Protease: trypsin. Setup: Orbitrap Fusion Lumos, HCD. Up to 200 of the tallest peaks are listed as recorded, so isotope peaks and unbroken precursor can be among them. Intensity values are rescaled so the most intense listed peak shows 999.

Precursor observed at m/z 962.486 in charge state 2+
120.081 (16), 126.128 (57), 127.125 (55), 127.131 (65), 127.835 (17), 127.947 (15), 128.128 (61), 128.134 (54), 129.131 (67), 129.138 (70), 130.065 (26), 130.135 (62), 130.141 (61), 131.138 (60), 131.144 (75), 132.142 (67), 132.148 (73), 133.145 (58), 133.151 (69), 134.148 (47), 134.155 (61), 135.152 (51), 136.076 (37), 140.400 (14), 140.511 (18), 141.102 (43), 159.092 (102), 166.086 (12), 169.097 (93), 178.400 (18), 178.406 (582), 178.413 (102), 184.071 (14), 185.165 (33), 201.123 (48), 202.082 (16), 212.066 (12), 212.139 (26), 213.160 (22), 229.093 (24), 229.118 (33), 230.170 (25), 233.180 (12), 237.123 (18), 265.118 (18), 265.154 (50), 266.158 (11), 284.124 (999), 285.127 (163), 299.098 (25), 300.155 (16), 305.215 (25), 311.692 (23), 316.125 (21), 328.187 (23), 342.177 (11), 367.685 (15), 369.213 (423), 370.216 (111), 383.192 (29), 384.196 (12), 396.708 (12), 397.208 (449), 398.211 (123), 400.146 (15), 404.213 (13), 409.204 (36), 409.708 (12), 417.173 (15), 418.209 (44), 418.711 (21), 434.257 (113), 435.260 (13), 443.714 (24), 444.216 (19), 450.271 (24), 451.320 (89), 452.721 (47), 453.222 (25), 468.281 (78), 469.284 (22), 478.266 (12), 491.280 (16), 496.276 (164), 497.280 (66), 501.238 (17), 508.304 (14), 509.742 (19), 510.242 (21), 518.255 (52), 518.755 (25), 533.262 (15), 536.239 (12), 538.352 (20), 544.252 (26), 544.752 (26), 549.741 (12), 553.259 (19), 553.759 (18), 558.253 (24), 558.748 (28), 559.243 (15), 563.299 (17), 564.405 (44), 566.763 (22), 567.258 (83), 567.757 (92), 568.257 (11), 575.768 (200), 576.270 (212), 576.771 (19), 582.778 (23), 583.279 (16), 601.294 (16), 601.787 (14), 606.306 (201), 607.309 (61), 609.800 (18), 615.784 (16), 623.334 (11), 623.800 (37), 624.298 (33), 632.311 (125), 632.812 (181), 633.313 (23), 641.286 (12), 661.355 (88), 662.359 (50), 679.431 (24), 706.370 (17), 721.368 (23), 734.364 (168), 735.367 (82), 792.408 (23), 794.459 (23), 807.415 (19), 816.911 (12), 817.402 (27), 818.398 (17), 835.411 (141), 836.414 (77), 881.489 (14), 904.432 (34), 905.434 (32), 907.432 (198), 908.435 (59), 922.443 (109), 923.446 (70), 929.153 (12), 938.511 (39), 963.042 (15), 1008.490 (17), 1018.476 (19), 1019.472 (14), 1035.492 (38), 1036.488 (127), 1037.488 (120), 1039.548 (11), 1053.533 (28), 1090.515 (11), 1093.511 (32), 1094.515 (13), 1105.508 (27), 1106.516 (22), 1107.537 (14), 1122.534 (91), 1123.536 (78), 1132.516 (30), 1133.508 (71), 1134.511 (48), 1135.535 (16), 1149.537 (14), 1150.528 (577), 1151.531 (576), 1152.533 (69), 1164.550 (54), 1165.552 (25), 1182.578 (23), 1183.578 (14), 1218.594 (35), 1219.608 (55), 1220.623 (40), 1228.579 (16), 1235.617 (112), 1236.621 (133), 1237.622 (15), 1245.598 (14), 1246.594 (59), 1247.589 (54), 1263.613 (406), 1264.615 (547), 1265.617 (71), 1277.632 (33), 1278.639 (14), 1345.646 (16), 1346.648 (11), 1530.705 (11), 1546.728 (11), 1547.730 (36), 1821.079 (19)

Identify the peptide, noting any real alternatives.
[TMTpro]-EGDQTSNNIPADIVF
Confidence: confident
Other candidates: nothing close

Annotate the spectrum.
120.08 [imm. F]; 126.13 [reporter]; 127.13 [reporter]; 127.13 [reporter]; 128.13 [reporter]; 128.13 [reporter]; 129.13 [reporter]; 129.14 [reporter]; 130.14 [reporter]; 130.14 [reporter]; 131.14 [reporter]; 131.14 [reporter]; 132.14 [reporter]; 132.15 [reporter]; 133.15 [reporter]; 133.15 [reporter]; 134.15 [reporter]; 134.16 [reporter]; 135.15 [reporter]; 166.09 [y1]; 265.15 [y2]; 266.16 [y2 isotope]; 284.12 [int. PAD]; 285.13 [int. PAD isotope]; 300.16 [int. ADI]; 305.22 [tag ion]; 316.13 [int. SNN]; 328.19 [int. DIV]; 342.18 [int. NNI]; 397.21 [int. IPAD]; 398.21 [int. IPAD isotope]; 417.17 [int. TSNN]; 434.26 [b1]; 435.26 [b1 isotope]; 491.28 [b2]; 496.28 [int. PADIV]; 497.28 [int. PADIV isotope]; 606.31 [b3]; 607.31 [b3 isotope]; 661.36 [y6]; 662.36 [y6 isotope]; 706.37 [a4]; 734.36 [b4]; 735.37 [b4 isotope]; 807.42 [a5]; 817.40 [b5-H2O]; 835.41 [b5]; 836.41 [b5 isotope]; 904.43 [b6-H2O]; 905.43 [b6-H2O isotope]; 922.44 [b6]; 923.45 [b6 isotope]; 1008.49 [a7]; 1018.48 [b7-H2O]; 1019.47 [b7-H2O isotope]; 1036.49 [b7]; 1037.49 [b7 isotope]; 1122.53 [a8]; 1123.54 [a8 isotope]; 1132.52 [b8-H2O]; 1133.51 [b8-NH3]; 1134.51 [b8-NH3 isotope]; 1150.53 [b8]; 1151.53 [b8 isotope]; 1152.53 [b8 2nd isotope]; 1235.62 [a9]; 1236.62 [a9 isotope]; 1237.62 [a9 2nd isotope]; 1245.60 [b9-H2O]; 1246.59 [b9-NH3]; 1247.59 [b9-NH3 isotope]; 1263.61 [b9]; 1264.62 [b9 isotope]; 1265.62 [b9 2nd isotope]; 1546.73 [b12]

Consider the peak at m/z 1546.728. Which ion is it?
m/z 1546.728 is b12: the first 12 residues (EGDQTSNNIPAD), charge 1+.